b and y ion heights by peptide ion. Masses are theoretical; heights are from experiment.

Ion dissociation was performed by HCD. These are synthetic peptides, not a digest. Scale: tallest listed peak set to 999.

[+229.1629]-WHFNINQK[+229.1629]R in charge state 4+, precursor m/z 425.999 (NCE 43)
175.12 609 y1
266.69 50 y2²⁺
277.16 360 b2²⁺
330.72 90 y3²⁺
350.69 100 b3²⁺
387.74 300 y4²⁺
407.71 320 b4²⁺
416.25 999 b1
429.25 20 y8³⁺
444.28 320 y5²⁺
501.31 579 y6²⁺
521.28 20 b6²⁺
532.38 20 y2
553.31 839 b2
574.84 290 y7²⁺
585.31 10 b7²⁺
700.38 30 b3
774.48 40 y4
814.42 20 b4
1001.61 10 y6

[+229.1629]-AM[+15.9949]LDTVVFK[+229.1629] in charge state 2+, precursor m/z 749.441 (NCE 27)
301.21 390 b1
376.28 619 y1
448.24 290 b2
523.34 589 y2
561.33 130 b3
622.41 589 y3
676.35 799 b4
721.48 340 y4
777.40 180 b5
822.53 999 y5
876.47 280 b6
937.56 250 y6
975.54 330 b7
1050.64 190 y7
1122.61 180 b8
1197.68 120 y8

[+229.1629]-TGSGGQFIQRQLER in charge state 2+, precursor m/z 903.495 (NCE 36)
175.12 999 y1
304.16 60 y2
331.22 280 b1
388.24 110 b2
417.25 100 y3
475.27 150 b3
532.29 100 b4
545.30 180 y4
589.31 70 b5
631.35 190 b10²⁺
666.36 70 y11²⁺
695.38 130 b11²⁺
701.41 50 y5
717.37 270 b6
738.39 130 y13²⁺
751.92 130 b12²⁺
816.44 859 b13²⁺
829.46 50 y6
864.44 460 b7
977.53 300 b8
1105.58 170 b9
1261.69 90 b10
1475.77 110 y13
1631.87 440 b13

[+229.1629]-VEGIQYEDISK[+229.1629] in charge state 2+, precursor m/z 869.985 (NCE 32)
329.24 639 b1
376.28 430 y1
458.28 689 b2
463.31 609 y2
515.30 519 b3
576.39 999 y3
628.39 569 b4
691.42 350 y4
756.45 529 b5
820.46 300 y5
919.51 190 b6
983.52 410 y6
1048.55 240 b7
1111.58 320 y7
1163.58 829 b8
1224.67 80 y8
1276.66 180 b9
1281.69 370 y9
1363.69 100 b10
1410.73 350 y10